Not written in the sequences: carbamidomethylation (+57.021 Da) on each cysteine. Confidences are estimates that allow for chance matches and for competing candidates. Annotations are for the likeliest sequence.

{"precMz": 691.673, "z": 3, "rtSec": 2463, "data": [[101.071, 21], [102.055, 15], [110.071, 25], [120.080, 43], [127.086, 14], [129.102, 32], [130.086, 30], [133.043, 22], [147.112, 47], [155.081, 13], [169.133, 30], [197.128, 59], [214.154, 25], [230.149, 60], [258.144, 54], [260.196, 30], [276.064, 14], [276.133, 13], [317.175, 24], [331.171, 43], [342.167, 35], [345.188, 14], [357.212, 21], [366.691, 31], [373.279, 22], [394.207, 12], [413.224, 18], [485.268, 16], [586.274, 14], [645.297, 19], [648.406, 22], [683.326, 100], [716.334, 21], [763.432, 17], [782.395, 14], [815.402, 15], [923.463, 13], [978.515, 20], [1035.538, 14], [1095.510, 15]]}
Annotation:
101.071: a1
102.055: Imm-E
110.071: Imm-H
120.080: Imm-F
129.102: y1-H2O
130.086: y1-NH3
133.043: Imm-C(cam)
147.112: y1
214.154: a2
260.196: y2
331.171: b5-H2O^2
366.691: b6-H2O^2
373.279: y3
648.406: y5
763.432: y6
923.463: y7
1095.510: y9
Rank 1: QLK[Carbamyl]EHAVEGDCDFQLLK
Certainty: 45%
Not ruled out: [Carbamyl]-QLKEHAVEGDCDFQLLK (prob. 30%)
Same sequence; the site is what is uncertain.
Measured neutral mass: 2071.997 Da

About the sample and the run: Sample species: Homo sapiens. Interaction partners of Annexin A2 (ANXA2) were sought in meningioma brain tumor tissue by immunoprecipitation with an ANXA2-specific antibody followed by LC-MS/MS. This belongs to a larger proteomics study of meningioma grades versus non-tumor controls. Proteolytic enzyme: trypsin. Note that the data were acquired on Q Exactive with HCD fragmentation.